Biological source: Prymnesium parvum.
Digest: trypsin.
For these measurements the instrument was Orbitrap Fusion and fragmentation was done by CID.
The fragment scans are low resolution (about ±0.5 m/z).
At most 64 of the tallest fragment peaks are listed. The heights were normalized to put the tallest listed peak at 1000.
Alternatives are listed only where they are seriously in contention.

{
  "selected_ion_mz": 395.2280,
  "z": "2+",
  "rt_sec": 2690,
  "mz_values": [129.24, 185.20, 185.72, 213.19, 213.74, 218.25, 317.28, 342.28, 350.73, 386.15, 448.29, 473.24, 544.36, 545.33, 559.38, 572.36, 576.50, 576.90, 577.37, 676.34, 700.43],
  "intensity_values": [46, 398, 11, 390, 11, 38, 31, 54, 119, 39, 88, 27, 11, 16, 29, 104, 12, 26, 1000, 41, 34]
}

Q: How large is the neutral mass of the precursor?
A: Result 788.441 Da; calc: (m/z − 1.00728) × 2.

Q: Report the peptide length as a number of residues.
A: Its length is 7 residues.

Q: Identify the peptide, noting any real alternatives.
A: LVEMVKA
Confidence: secure

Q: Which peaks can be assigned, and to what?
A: 185.20 a2; 213.19 b2; 218.25 y2; 317.28 y3; 342.28 b3; 350.73 b6^2; 448.29 y4; 473.24 b4; 559.38 y5-18; 572.36 b5; 577.37 y5; 676.34 y6; 700.43 b6

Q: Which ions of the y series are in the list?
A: y2, y3, y4, y5 and y6.

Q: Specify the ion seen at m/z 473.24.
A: The m/z 473.24 peak is b4, meaning the first 4 residues (LVEM), charge 1+.

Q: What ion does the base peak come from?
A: The peak at m/z 577.37 is the ion y5, which here means the last 5 residues (EMVKA), charge 1+.